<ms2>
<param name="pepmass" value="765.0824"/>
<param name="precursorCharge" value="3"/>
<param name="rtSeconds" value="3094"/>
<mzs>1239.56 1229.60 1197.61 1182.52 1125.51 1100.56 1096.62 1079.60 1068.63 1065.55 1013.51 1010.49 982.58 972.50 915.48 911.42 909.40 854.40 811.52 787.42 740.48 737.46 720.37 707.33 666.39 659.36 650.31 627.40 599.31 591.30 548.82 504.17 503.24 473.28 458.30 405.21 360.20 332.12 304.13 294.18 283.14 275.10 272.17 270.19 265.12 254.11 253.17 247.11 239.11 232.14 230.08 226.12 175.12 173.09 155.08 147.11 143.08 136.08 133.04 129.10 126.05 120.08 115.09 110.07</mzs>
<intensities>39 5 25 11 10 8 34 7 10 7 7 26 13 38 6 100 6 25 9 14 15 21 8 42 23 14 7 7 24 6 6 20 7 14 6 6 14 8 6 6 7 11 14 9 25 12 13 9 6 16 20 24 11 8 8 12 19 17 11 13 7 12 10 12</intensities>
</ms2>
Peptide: LRPFLLAGNNPQGQQWLQGR
Certainty: 0.50
Also possible: LRPFLIAGNNPQGQQWLQGR (confidence 0.50)
These differ only by I and L, which have the same mass.
Peaks accounted for (best match): 120.08 imm(F) | 175.12 y1+ | 232.14 y2+ | 253.17 b2-NH3+ | 270.19 b2+ | 283.14 internal PQG | 360.20 y3+ | 473.28 y4+ | 548.82 b10++ | 599.31 y10++ | 627.40 b5+ | 659.36 y5+ | 740.48 b6+ | 787.42 y6+ | 811.52 b7+ | 915.48 y7+ | 972.50 y8+ | 982.58 b9+ | 1068.63 a10+ | 1079.60 b10-NH3+ | 1096.62 b10+ | 1100.56 y9+ | 1197.61 y10+

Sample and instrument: The sample: organism: Brassica napus; material: rapeseed protein isolate; extract: alkaline extraction, acid precipitation, soluble at pH 7.2, ultrafiltration 3 kDa. Protein digestion was performed with trypsin. Instrument: Orbitrap Exploris 480; fragmentation: HCD.